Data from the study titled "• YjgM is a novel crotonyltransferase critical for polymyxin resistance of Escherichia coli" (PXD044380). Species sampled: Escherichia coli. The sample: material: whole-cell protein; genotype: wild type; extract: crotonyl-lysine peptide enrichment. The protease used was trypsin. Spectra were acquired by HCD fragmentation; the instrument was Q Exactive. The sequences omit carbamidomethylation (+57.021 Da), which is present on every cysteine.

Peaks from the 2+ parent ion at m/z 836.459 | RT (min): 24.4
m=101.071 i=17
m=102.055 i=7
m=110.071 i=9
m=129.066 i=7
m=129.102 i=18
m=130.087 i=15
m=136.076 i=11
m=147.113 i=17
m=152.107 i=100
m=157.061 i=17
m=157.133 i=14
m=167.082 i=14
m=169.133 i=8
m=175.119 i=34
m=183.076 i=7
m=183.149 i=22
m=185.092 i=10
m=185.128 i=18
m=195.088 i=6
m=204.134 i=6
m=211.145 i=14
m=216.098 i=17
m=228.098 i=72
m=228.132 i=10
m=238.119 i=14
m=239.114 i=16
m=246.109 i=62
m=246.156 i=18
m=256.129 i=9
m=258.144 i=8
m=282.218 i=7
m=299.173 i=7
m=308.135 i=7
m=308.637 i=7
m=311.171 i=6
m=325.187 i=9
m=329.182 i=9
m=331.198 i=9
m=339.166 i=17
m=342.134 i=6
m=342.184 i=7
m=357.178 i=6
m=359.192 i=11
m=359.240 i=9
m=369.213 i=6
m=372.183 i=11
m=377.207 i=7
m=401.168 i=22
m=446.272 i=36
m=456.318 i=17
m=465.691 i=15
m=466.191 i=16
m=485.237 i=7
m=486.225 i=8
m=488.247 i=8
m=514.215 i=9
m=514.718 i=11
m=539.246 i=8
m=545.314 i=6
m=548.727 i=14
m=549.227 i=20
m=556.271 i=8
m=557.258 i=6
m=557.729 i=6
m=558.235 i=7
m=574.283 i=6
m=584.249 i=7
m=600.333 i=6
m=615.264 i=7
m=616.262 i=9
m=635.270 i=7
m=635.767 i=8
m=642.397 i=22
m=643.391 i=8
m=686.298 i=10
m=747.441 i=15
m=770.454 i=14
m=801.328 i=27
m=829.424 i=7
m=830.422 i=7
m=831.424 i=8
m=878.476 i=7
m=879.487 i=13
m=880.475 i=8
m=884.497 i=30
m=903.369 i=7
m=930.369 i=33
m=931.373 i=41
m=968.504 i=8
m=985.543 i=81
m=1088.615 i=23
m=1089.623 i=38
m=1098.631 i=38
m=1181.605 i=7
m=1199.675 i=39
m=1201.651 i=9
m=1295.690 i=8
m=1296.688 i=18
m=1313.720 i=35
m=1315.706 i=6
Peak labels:
- 175.12: y1 +R
- 246.16: y2 +A
- 359.24: y3 +L
- 446.27: y4 +S
- 642.40: y5 +K(+68.03)
- 770.45: y6 +Q
- 884.50: y7 +N
- 985.54: y8 +T
- 1098.63: y9 +L
- 1199.68: y10 +T
- 1313.72: y11 +N
- 246.11: b3 +SSA
- 359.19: b4 +L
- 574.28: b6 +NT
- 1296.69: y11-NH3
- 157.06: b2-H2O
- 228.10: b3-H2O
- 556.27: b6-H2O
- 557.26: b6-NH3
- 331.20: a4
- 299.17: int(ALN)
- 311.17: int(LNT-H2O)
- 329.18: int(LNT)
- 101.07: imm Q
Peptide call: SSALNTLTNQK(+68.03)SLAR
Conf.: 99%
Calculated monoisotopic mass: 1670.8951 Da
Cleavages seen: 12 of 14
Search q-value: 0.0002
Protein: Probable GTP-binding protein EngB (engB, Q8X8H0)
Residues: 40-54
Taxon: Escherichia coli
Order not fixed by the main ion series: S1-A3